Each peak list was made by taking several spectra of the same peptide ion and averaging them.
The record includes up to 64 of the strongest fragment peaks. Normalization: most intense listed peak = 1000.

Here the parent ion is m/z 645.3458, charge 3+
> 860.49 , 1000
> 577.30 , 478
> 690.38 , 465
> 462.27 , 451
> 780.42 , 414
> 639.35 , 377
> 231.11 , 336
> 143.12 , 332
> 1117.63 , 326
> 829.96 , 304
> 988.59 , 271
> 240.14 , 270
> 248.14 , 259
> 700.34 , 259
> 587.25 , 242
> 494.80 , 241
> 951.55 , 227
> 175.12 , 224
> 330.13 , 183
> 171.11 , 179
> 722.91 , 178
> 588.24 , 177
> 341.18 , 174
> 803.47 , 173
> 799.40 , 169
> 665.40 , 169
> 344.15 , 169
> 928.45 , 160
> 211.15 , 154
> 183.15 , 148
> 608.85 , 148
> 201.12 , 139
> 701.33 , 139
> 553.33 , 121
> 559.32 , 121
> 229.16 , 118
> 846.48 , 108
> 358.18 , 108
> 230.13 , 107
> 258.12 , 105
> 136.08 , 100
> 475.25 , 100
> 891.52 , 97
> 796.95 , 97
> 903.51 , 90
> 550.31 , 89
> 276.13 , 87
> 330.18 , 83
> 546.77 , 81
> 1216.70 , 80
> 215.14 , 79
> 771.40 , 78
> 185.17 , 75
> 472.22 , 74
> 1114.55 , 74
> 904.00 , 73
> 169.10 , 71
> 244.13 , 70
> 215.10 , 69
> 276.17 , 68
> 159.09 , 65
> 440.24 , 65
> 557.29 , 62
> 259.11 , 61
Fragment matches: 143.12 -> int. GL-CO; 171.11 -> int. GL; 175.12 -> y1; 201.12 -> int. VT; 215.10 -> int. VD; 248.14 -> a2; 258.12 -> b2-H2O; 259.11 -> b2-NH3; 276.13 -> b2; 276.17 -> y2; 330.13 -> int. VDD; 344.15 -> int. DDL; 358.18 -> b3-NH3; 462.27 -> y4; 472.22 -> b4-H2O; 494.80 -> y9(2+); 550.31 -> y10-H2O(2+); 557.29 -> b10-H2O(2+); 559.32 -> y10(2+); 577.30 -> y5; 587.25 -> b5-H2O; 588.24 -> b5-NH3; 608.85 -> y11(2+); 639.35 -> p-H2O(3+); 665.40 -> y12(2+); 690.38 -> y6; 700.34 -> b6-H2O; 701.33 -> b6-H2O 13C; 722.91 -> y13(2+); 771.40 -> b14-H2O(2+); 799.40 -> b7-H2O; 803.47 -> y7; 860.49 -> y8; 928.45 -> b8-H2O; 988.59 -> y9; 1114.55 -> b10-NH3; 1117.63 -> y10; 1216.70 -> y11
ID: QFVDDLVEKGLLDSVTR
Certainty: secure, 99%
Other possibilities: none
Chemical formula: C85H140N22O29 | Matched intensity: 69% | Cleavages seen: 13 of 16 | Protein: L-serine dehydratase 1 (sdaA, P16095) | Location: 28-44 | Stretches of unproven order: Q1-F2, V3-D4, S14-V15

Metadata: The origin of the sample is Escherichia coli. Dissociation method: HCD.